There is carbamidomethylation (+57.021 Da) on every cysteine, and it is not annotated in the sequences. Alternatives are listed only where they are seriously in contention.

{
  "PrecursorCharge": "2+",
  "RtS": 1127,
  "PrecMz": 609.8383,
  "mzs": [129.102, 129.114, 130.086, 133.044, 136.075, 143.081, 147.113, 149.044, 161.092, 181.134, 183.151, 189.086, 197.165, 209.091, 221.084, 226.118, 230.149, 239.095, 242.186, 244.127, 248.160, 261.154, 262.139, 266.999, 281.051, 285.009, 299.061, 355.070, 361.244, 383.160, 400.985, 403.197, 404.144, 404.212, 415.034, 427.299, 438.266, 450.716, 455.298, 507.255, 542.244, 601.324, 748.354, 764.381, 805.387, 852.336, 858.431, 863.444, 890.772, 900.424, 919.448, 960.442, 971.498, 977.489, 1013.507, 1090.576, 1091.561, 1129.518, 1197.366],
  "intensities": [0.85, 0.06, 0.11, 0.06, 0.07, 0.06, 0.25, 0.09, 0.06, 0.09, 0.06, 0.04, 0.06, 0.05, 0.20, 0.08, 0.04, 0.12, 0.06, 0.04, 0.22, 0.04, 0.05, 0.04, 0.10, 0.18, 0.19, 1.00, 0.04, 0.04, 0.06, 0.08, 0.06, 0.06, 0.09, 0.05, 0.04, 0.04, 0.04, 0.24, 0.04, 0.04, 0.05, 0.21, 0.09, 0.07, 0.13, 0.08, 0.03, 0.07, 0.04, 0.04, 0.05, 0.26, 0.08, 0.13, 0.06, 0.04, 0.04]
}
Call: KLNVSSNDITK, high, 99%
Elemental formula: C51H91N15O19; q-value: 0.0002; Measured neutral mass: 1217.662 Da
Peak assignments:
129.10: y1-H2O
977.49: y9
147.11: y1
248.16: y2
764.38: y7
858.43: b8
1090.58: y10
130.09: y1-NH3
863.44: y8
404.14: SSND internal
242.19: b2
455.30: b4
230.15: y2-H2O
438.27: b4-NH3
601.32: precursor-NH3^2
361.24: y3

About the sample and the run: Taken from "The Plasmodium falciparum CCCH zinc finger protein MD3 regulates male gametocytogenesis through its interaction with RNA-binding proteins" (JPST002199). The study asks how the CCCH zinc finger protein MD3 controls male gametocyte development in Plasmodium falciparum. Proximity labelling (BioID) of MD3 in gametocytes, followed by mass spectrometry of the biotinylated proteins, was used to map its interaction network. Sample conditions: organism: Plasmodium falciparum. The sample was digested using trypsin. The experiment used HCD for fragmentation.